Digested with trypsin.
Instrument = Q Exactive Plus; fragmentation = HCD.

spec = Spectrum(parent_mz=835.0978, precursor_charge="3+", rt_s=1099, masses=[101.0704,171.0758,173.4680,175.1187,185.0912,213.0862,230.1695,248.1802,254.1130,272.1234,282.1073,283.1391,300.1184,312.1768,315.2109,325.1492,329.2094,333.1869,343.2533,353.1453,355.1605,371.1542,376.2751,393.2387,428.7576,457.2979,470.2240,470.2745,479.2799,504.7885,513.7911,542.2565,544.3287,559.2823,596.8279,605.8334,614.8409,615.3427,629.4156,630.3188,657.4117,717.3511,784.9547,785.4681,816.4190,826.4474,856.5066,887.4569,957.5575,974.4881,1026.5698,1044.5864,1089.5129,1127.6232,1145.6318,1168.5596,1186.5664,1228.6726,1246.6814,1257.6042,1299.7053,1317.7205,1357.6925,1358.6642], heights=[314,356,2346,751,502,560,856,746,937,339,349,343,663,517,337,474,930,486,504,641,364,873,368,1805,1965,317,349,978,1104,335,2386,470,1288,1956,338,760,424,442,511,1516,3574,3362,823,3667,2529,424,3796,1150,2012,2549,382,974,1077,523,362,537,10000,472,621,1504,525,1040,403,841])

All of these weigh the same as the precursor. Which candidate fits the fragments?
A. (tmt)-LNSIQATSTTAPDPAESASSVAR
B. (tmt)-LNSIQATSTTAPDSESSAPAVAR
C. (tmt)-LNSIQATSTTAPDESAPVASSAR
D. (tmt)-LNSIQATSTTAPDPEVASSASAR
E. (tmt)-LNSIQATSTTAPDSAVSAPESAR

E ((tmt)-LNSIQATSTTAPDSAVSAPESAR). b and y ions with a match: 17 for A, 18 for B, 18 for C, 18 for D and 22 for E.

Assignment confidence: high
Ion assignments: {"1186.57": "y12", "856.51": "b6", "785.47": "b5", "657.41": "b4", "717.35": "y7", "974.49": "y10", "816.42": "y8", "957.56": "b7", "559.28": "y5", "630.32": "y6", "1257.60": "y13", "544.33": "b3", "887.46": "y9", "1089.51": "y11", "1317.72": "b11", "1044.59": "b8", "371.15": "internal APDS", "230.17": "whole tag", "175.12": "y1", "300.12": "internal PDS", "1246.68": "b10", "213.09": "internal PD", "1168.56": "y12-H2O", "1299.71": "b11-H2O", "1127.62": "b9-H2O", "629.42": "a4", "343.25": "b1", "185.09": "internal PD-CO", "333.19": "y3", "1228.67": "b10-H2O", "542.26": "y5-NH3", "1026.57": "b8-H2O", "1145.63": "b9", "470.22": "internal PDSAV", "282.11": "internal PDS-H2O", "457.30": "b2", "101.07": "imm(Q)"}